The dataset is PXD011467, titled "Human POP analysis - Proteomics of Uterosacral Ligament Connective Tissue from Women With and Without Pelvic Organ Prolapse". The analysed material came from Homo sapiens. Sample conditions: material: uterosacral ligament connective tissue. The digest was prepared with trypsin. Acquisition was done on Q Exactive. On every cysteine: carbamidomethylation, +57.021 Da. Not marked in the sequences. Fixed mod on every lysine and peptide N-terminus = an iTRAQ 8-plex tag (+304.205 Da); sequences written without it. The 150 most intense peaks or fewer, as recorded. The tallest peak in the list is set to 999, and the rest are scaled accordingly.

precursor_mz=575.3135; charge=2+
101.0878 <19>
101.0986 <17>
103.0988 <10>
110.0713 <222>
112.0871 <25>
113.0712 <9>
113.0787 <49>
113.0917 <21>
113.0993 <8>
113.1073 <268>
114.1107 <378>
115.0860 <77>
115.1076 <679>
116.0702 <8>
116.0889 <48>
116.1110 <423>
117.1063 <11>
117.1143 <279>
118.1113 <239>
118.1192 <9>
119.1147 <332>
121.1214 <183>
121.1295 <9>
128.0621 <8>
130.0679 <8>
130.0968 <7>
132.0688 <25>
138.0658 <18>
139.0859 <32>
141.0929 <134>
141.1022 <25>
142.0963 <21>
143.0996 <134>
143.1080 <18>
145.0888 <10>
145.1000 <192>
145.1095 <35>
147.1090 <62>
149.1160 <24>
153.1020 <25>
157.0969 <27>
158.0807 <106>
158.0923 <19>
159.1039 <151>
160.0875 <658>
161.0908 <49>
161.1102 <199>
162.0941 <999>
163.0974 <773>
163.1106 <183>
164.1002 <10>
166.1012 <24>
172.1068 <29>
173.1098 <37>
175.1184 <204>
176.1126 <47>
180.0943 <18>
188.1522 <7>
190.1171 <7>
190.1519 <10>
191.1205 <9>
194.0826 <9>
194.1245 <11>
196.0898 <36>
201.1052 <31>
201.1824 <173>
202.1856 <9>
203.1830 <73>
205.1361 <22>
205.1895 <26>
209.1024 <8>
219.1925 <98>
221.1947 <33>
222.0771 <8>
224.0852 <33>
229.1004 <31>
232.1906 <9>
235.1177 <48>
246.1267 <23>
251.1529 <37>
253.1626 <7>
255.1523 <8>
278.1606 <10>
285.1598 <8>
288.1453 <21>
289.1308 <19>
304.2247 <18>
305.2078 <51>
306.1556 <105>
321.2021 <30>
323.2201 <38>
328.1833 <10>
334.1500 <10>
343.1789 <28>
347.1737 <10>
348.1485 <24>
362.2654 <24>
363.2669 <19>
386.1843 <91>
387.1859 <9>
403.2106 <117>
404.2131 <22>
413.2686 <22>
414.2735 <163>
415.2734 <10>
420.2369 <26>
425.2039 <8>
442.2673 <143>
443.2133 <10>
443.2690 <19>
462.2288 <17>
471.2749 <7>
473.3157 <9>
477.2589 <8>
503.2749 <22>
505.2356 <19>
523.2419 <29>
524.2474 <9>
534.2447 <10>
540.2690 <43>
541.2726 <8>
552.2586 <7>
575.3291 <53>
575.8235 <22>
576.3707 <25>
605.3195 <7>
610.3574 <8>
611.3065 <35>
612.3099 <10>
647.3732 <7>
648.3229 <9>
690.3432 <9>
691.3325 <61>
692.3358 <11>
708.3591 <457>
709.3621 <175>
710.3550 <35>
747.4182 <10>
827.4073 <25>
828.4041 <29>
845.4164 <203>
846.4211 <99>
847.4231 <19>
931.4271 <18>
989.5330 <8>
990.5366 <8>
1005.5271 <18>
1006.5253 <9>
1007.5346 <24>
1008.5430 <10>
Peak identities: 175.12: y1 +R | 306.16: y2 +M | 403.21: y3 +P | 540.27: y4 +H | 611.31: y5 +A | 708.36: y6 +P | 442.27: b1 +H | 610.36: b3 +PA | 747.42: b4 +H | 158.09: y1-NH3 | 288.15: y2-H2O | 289.13: y2-NH3 | 386.18: y3-NH3 | 523.24: y4-NH3 | 691.33: y6-NH3 | 414.27: a1 | 534.24: int. PAHPM | 110.07: immonium H | 112.09: immonium R-NH3 | 113.11: tag reporter | 114.11: tag reporter | 115.11: tag reporter | 116.11: tag reporter | 117.11: tag reporter | 117.11: tag reporter | 118.11: tag reporter | 118.12: tag reporter | 119.11: tag reporter | 121.12: tag reporter | 387.19: y3-NH3 M+1 | 404.21: y3 M+1 | 415.27: a1 M+1 | 443.27: b1 M+1 | 524.25: y4-NH3 M+1 | 541.27: y4 M+1 | 612.31: y5 M+1 | 692.34: y6-NH3 M+1 | 709.36: y6 M+1
Putative peptide: HPAHPMR
Confidence: 0.99
Close rivals: none found
Modifications: only the fixed ones; Theoretical neutral mass: 1148.6180 Da; Share of listed intensity explained: 44%; Bond coverage: 6 of 6; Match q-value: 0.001; Observed mass: 1148.612 Da; Order taken from the database: none